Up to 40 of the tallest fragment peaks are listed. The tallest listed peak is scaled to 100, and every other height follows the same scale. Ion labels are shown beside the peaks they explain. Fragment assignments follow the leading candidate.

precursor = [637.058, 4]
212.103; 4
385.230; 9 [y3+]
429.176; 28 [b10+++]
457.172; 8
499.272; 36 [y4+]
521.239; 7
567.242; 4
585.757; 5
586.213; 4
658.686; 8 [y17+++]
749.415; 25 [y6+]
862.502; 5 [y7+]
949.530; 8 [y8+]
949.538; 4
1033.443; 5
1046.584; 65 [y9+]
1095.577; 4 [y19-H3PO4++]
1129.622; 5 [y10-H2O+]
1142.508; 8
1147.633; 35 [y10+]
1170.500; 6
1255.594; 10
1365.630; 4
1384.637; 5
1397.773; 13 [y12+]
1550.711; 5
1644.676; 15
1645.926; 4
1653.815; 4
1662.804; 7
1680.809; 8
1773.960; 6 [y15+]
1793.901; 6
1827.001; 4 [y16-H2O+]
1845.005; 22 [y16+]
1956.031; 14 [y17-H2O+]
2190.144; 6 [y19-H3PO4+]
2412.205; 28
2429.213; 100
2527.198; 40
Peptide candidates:
1. QES[+79.9663]FEAEK[+4.0251]DHITPSLLHNGFR[+6.0201] (prob. 98%)
Mods: phosphorylation on S3, a SILAC label on K8 and a heavy SILAC label on R21; Calculated monoisotopic mass: 2544.2044 Da; Matched intensity: 50%; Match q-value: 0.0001; Protein's organism: Homo sapiens; Order not fixed by the main ion series: Q1-F4, E7-D9, L16-H17, G19-R21

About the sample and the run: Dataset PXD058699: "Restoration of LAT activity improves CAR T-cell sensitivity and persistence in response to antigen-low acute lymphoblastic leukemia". Sample organism: Homo sapiens. Protease used: trypsin. The data come from Q Exactive HF-X. Peaks come from MaxQuant's processed lists, in which most multiply charged fragments are given as 1+.